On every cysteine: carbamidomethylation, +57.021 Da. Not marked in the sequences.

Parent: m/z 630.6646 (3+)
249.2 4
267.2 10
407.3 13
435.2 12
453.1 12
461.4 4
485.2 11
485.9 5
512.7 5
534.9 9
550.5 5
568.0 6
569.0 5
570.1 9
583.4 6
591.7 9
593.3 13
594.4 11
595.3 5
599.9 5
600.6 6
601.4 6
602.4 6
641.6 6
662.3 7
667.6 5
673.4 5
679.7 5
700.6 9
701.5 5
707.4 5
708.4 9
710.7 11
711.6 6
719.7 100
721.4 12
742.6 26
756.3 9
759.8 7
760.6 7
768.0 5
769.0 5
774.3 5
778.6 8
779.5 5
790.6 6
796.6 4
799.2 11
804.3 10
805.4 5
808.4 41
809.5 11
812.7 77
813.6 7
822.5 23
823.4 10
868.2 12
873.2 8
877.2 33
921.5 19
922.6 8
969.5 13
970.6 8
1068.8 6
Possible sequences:
1. HESVPSANFLSKADLFK - 99%
PTMs: none
Formula: C86H132N22O26
Monoisotopic mass: 1888.9683 Da
Mass error: +1.9 ppm
Peaks accounted for: {"b2-H2O": 249.2, "b2": 267.2, "y3": 407.3, "b4-H2O": 435.2, "b4": 453.1, "y8 2+": 461.4, "b9 2+": 485.2, "y9 2+": 534.9, "y10 2+": 591.7, "y5": 593.3, "b7": 708.4, "y13 2+": 719.7, "y6": 721.4, "b14 2+": 742.6, "y14 2+": 769.0, "b15 2+": 799.2, "y7": 808.4, "y7 13C": 809.5, "y15 2+": 812.7, "b8": 822.5, "b8 13C": 823.4, "y16 2+": 877.2, "y8": 921.5, "y8 13C": 922.6, "b9": 969.5, "b9 13C": 970.6, "y9": 1068.8}

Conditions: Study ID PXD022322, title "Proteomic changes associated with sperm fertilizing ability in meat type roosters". The sample is from Gallus gallus. Recorded for this sample: material: spermatozoa. The digestion used trypsin. What were the spectra measured on? LTQ Orbitrap Velos. Low-resolution MS/MS; allow 0.5 m/z on fragment masses.